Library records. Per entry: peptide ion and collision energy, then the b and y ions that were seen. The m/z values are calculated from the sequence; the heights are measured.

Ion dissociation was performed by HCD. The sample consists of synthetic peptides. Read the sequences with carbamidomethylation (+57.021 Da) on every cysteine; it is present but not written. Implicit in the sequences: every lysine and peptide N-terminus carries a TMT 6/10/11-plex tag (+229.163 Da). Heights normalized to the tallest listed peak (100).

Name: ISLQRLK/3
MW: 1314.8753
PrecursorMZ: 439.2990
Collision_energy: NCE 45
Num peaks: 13
323.2341 2 y3²⁺
343.2543 51 b1
376.2757 62 y1
387.2634 1 y4²⁺
414.2687 6 b5²⁺
430.2863 100 b2
443.8054 2 y5²⁺
487.3214 9 y6²⁺
489.3598 41 y2
543.3704 27 b3
671.4290 17 b4
773.5195 1 y4
973.6356 5 y6

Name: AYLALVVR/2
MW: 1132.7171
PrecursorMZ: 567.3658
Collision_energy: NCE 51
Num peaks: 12
175.1190 82 y1
274.1874 11 y2
301.2073 56 b1
373.2558 3 y3
464.2707 93 b2
486.3398 4 y4
557.3770 4 y5
577.3547 100 b3
648.3918 80 b4
670.4610 3 y6
761.4759 11 b5
833.5244 3 y7

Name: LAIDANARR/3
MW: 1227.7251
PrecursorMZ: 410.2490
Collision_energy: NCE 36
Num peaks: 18
175.1190 20 y1
201.6322 3 y3²⁺
258.6537 3 y4²⁺
294.1722 100 y5²⁺
343.2543 13 b1
351.6857 2 y6²⁺
402.2572 2 y3
408.2278 2 y7²⁺
414.2914 37 b2
443.7463 10 y8²⁺
516.3001 2 y4
527.3754 12 b3
527.8140 5 b8²⁺
587.3372 4 y5
642.4024 44 b4
702.3641 2 y6
713.4395 3 b5
886.4854 1 y8

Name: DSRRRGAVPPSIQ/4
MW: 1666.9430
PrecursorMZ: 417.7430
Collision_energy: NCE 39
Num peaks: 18
147.0764 100 y1
260.1605 5 y2
294.6688 1 b3²⁺
319.8562 1 b6³⁺
343.5352 7 b7³⁺
345.1971 49 b1
360.8806 1 y10³⁺
376.5580 30 b8³⁺
408.9089 41 b9³⁺
441.2599 14 b10³⁺
441.9250 1 y12³⁺
470.2705 7 b11³⁺
479.2806 3 b6²⁺
514.7992 8 b7²⁺
564.3334 7 b8²⁺
612.8598 1 b9²⁺
661.3862 4 b10²⁺
704.9022 1 b11²⁺

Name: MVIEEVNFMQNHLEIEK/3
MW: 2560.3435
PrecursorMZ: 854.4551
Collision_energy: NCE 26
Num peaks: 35
361.2107 12 b1
376.2757 42 y1
460.2791 16 b2
499.2976 41 y6²⁺
505.3183 44 y2
556.3191 28 y7²⁺
573.3632 12 b3
618.4024 45 y3
620.3484 13 y8²⁺
685.8686 15 y9²⁺
702.4058 10 b4
747.4450 89 y4
759.4028 14 y10²⁺
816.4243 17 y11²⁺
831.4484 29 b5
851.4182 96 b12²⁺
860.5291 73 y5
865.9585 15 y12²⁺
907.9602 100 b13²⁺
930.5168 28 b6
972.4814 75 b14²⁺
995.0011 11 y14²⁺
997.5880 25 y6
1029.0236 35 b15²⁺
1044.5597 24 b7
1051.5431 15 y15²⁺
1093.5448 27 b16²⁺
1101.0773 17 y16²⁺
1111.6309 20 y7
1191.6281 16 b8
1239.6895 10 y8
1322.6686 18 b9
1370.7300 4 y9
1450.7272 12 b10
1564.7701 14 b11

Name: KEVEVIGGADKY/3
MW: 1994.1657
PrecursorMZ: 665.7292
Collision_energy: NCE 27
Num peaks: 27
182.0812 1 y1
294.2177 2 b1²⁺
358.7390 15 b2²⁺
408.2732 13 b3²⁺
420.2267 2 y6²⁺
472.7945 61 b4²⁺
476.7687 5 y7²⁺
522.3287 87 b5²⁺
539.3391 33 y2
578.8707 100 b6²⁺
607.3815 37 b7²⁺
635.8922 18 b8²⁺
654.3660 16 y3
671.4108 19 b9²⁺
716.4707 2 b2
725.4031 9 y4
728.9242 48 b10²⁺
782.4246 25 y5
815.5391 2 b3
839.4460 87 y6
944.5817 10 b4
952.5301 29 y7
1043.6501 10 b5
1051.5985 13 y8
1156.7341 3 b6
1180.6411 8 y9
1279.7096 5 y10

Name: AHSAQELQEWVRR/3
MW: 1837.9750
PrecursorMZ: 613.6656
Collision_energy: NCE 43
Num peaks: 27
175.1190 100 y1
215.6479 2 y3²⁺
219.6367 32 b2²⁺
263.1528 39 b3²⁺
298.6713 14 b4²⁺
301.2073 52 b1
308.6875 9 y4²⁺
331.2201 3 y2
362.7006 41 b5²⁺
373.2088 2 y5²⁺
427.2219 26 b6²⁺
430.2885 4 y3
437.2381 4 y6²⁺
438.2662 46 b2
483.7639 2 b7²⁺
493.7802 7 y7²⁺
525.2983 27 b3
596.3354 39 b4
616.3678 6 y4
622.3307 2 y9²⁺
657.8493 3 y10²⁺
701.3653 4 y11²⁺
724.3940 13 b5
745.4104 5 y5
853.4365 11 b6
873.4689 3 y6
966.5206 3 b7

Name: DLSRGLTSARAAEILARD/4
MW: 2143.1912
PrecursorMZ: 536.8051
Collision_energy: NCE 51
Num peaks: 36
134.0448 6 y1
290.1459 9 y2
345.1971 100 b1
351.2108 11 b4²⁺
361.1830 19 y3
379.7216 6 b5²⁺
429.5841 8 b10³⁺
436.2636 6 b6²⁺
453.2632 3 b11³⁺
458.2812 35 b2
474.2671 29 y4
476.9422 5 b12³⁺
486.7874 8 b7²⁺
507.7882 4 y9²⁺
519.9564 29 b13³⁺
530.3034 17 b8²⁺
543.3067 5 y10²⁺
545.3132 19 b3
557.6511 5 b14³⁺
565.8220 9 b9²⁺
586.8228 3 y11²⁺
587.3511 22 y5
600.6744 2 y17³⁺
637.3466 6 y12²⁺
643.8726 2 b10²⁺
679.3911 2 b11²⁺
693.8886 2 y13²⁺
716.3937 13 y6
722.3994 5 y14²⁺
758.4358 3 b5
779.4310 4 b13²⁺
787.4308 12 y7
835.9730 3 b14²⁺
858.4680 15 y8
1085.6062 2 y10
1130.6367 2 b9

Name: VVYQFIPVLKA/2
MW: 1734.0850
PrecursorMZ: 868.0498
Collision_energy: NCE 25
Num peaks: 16
329.2386 41 b1
428.3070 42 b2
447.3128 17 y2
560.3969 14 y3
591.3704 23 b3
719.4290 27 b4
756.5181 100 y5
823.5259 45 b10²⁺
866.4974 35 b5
979.5814 60 b6
1016.6706 15 y7
1144.7291 10 y8
1175.7026 6 b8
1288.7866 4 b9
1307.7925 15 y9
1406.8608 14 y10